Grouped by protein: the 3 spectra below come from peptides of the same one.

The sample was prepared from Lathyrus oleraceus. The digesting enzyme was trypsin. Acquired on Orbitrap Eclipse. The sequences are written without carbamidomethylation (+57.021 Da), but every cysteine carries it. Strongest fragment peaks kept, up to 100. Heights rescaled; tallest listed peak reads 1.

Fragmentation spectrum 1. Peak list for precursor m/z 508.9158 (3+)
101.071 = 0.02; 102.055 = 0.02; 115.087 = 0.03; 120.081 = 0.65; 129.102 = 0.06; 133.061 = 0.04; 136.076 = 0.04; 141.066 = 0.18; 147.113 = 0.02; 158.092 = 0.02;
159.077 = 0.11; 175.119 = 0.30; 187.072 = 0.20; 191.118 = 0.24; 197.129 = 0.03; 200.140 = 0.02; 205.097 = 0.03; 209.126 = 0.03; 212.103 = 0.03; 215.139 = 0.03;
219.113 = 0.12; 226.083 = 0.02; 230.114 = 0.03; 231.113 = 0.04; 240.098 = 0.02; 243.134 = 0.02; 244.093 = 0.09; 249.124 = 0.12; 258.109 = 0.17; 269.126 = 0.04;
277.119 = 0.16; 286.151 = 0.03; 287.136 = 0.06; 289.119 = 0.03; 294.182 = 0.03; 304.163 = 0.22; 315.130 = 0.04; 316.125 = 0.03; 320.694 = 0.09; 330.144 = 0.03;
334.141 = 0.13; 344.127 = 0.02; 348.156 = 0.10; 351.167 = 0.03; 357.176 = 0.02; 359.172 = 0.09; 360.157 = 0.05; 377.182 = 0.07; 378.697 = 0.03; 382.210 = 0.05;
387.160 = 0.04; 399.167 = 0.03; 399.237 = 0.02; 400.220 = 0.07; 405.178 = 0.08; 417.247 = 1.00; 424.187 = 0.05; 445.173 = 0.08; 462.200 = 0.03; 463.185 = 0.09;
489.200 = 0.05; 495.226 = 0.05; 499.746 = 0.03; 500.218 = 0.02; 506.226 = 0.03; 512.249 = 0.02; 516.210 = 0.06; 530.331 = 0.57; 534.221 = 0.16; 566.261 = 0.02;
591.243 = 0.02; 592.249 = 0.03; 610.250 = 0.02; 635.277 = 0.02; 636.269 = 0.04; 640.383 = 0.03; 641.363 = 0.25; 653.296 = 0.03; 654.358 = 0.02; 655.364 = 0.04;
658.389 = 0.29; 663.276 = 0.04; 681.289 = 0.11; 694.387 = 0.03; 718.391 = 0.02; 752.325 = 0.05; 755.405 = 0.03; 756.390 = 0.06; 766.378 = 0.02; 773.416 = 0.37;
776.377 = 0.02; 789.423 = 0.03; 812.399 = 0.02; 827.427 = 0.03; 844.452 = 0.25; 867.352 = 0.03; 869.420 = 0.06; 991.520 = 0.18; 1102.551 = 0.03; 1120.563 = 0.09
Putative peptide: ADAFEFADQILER
Posterior probability: 0.99
Annotation:
  175.119 y1
  304.163 y2
  417.247 y3
  209.126 y3^2+
  530.331 y4
  658.389 y5
  773.416 y6
  844.452 y7
  991.520 y8
  1120.563 y9
  187.072 b2
  258.109 b3
  405.178 b4
  534.221 b5
  681.289 b6
  752.325 b7
  867.352 b8
  158.092 y1-NH3
  286.151 y2-H2O
  287.136 y2-NH3
  399.237 y3-H2O
  400.220 y3-NH3
  640.383 y5-H2O
  641.363 y5-NH3
  320.694 y5-H2O^2+
  755.405 y6-H2O
  756.390 y6-NH3
  378.697 y6-NH3^2+
  827.427 y7-NH3
  1102.551 y9-H2O
  240.098 b3-H2O
  516.210 b5-H2O
  663.276 b6-H2O
  159.077 a2
  230.114 a3
  377.182 a4
  506.226 a5
  653.296 a6
  191.118 internal-AF-CO
  215.139 internal-LE-CO
  219.113 internal-AF
  243.134 internal-LE
  244.093 internal-DQ
  249.124 internal-FE-CO
  277.119 internal-FE
  315.130 internal-ADQ
  330.144 internal-AFE-H2O
  334.141 internal-DAF
  348.156 internal-AFE
  357.176 internal-DQI
  424.187 internal-FEF
  462.200 internal-FADQ
  463.185 internal-DAFE
  495.226 internal-AFEF
  101.071 imm Q
  102.055 imm E
  120.081 imm F

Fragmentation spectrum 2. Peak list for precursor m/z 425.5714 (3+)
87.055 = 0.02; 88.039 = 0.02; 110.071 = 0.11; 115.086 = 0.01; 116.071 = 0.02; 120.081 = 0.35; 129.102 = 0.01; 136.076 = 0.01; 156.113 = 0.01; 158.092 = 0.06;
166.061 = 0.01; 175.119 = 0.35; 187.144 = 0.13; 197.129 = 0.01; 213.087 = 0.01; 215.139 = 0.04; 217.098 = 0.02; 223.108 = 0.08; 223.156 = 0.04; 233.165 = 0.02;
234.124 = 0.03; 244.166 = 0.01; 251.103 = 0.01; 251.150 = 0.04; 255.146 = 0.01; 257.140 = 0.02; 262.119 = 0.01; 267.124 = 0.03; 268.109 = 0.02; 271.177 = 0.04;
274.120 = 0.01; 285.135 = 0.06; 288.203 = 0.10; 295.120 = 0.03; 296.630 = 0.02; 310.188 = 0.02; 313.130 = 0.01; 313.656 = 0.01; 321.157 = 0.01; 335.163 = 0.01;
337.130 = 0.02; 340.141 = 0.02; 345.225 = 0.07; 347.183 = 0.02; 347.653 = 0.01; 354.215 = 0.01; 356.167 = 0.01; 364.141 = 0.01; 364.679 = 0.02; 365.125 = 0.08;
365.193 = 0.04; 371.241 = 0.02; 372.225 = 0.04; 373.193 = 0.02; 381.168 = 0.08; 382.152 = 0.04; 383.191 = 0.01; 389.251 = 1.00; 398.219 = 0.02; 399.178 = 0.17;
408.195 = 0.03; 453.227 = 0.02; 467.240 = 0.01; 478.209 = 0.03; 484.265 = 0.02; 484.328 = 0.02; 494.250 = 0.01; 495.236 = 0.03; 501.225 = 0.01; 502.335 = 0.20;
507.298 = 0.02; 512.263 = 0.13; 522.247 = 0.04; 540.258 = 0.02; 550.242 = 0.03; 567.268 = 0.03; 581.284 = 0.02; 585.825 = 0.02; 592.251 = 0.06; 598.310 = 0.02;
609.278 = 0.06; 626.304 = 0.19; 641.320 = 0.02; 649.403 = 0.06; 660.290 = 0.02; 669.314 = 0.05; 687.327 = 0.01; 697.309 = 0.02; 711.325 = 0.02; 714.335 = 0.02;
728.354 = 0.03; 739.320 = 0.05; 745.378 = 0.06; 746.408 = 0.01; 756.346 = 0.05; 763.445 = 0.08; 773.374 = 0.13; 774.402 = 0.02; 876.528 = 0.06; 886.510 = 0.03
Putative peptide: NFHINFITLR
Posterior probability: 0.99
Annotation:
  175.119 y1
  288.203 y2
  389.251 y3
  502.335 y4
  649.403 y5
  763.445 y6
  876.528 y7
  507.298 y8^2+
  262.119 b2
  399.178 b3
  512.263 b4
  626.304 b5
  313.656 b5^2+
  773.374 b6
  158.092 y1-NH3
  271.177 y2-NH3
  371.241 y3-H2O
  372.225 y3-NH3
  484.328 y4-H2O
  381.168 b3-H2O
  382.152 b3-NH3
  495.236 b4-NH3
  609.278 b5-NH3
  756.346 b6-NH3
  87.055 a1
  234.124 a2
  484.265 a4
  598.310 a5
  745.378 a6
  187.144 internal-IT-CO
  197.129 internal-IT-H2O
  215.139 internal-IT
  223.156 internal-HI-CO
  251.150 internal-HI
  257.140 internal-FH-CO
  285.135 internal-FH
  365.193 internal-HIN
  398.219 internal-FHI
  110.071 imm H
  120.081 imm F

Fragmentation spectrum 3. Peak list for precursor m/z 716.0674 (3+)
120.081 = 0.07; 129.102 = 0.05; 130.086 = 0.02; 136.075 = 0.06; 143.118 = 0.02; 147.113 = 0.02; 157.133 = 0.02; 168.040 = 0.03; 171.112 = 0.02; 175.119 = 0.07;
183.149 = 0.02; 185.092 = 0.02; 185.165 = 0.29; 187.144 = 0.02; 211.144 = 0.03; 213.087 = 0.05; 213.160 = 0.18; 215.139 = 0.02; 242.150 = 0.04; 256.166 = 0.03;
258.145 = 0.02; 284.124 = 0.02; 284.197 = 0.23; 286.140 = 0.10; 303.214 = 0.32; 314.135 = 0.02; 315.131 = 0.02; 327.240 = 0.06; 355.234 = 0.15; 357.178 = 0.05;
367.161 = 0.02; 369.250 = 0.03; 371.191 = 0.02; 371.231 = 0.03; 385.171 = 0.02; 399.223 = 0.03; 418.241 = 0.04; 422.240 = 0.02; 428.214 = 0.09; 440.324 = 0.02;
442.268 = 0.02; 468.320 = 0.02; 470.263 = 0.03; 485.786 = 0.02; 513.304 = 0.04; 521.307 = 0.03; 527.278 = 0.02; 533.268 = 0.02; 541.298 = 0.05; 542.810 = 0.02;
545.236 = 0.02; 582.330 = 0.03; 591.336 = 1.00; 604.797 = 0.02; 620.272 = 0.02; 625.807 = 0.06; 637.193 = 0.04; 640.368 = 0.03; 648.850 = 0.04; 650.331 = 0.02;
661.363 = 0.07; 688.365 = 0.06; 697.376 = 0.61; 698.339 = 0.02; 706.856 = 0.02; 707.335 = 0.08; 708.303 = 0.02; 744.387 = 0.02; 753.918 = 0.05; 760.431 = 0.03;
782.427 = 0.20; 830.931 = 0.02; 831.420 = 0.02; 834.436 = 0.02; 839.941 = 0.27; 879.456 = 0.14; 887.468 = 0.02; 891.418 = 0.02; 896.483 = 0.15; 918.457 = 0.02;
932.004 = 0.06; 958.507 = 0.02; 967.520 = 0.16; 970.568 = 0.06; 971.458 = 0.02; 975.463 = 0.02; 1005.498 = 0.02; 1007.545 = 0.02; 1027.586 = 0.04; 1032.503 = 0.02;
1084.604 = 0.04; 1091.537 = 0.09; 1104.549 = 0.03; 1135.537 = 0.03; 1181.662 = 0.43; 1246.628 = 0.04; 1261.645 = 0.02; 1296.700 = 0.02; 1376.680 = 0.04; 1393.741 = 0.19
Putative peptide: LVAAIDGLPDPGGPLVKDDKR
Posterior probability: 0.99
Annotation:
  175.119 y1
  303.214 y2
  418.241 y3
  533.268 y4
  661.363 y5
  760.431 y6
  970.568 y8
  485.786 y8^2+
  1027.586 y9
  1084.604 y10
  542.810 y10^2+
  1181.662 y11
  591.336 y11^2+
  1296.700 y12
  648.850 y12^2+
  1393.741 y13
  697.376 y13^2+
  753.918 y14^2+
  782.427 y15^2+
  839.941 y16^2+
  896.483 y17^2+
  932.004 y18^2+
  967.520 y19^2+
  213.160 b2
  284.197 b3
  355.234 b4
  468.320 b5
  640.368 b7
  582.330 y11-H2O^2+
  688.365 y13-H2O^2+
  830.931 y16-H2O^2+
  958.507 y19-H2O^2+
  185.165 a2
  327.240 a4
  440.324 a5
  143.118 internal-VA-CO
  171.112 internal-VA
  183.149 internal-LP-CO
  185.092 internal-PD-CO
  211.144 internal-LP
  213.087 internal-PD
  242.150 internal-VAA
  256.166 internal-AAI
  286.140 internal-IDG
  357.178 internal-AIDG
  367.161 internal-PDPG
  371.191 internal-AAID
  399.223 internal-IDGL
  422.240 internal-PGGPL
  521.307 internal-PGGPLV

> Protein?
TPM domain-containing protein (KIW84_064017, A0A9D4WBK9, Pisum sativum).

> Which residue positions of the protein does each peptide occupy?
NFHINFITLR (131-140), ADAFEFADQILER (146-158), LVAAIDGLPDPGGPLVKDDKR (226-246).

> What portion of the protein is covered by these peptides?
15% (44 of 289 residues).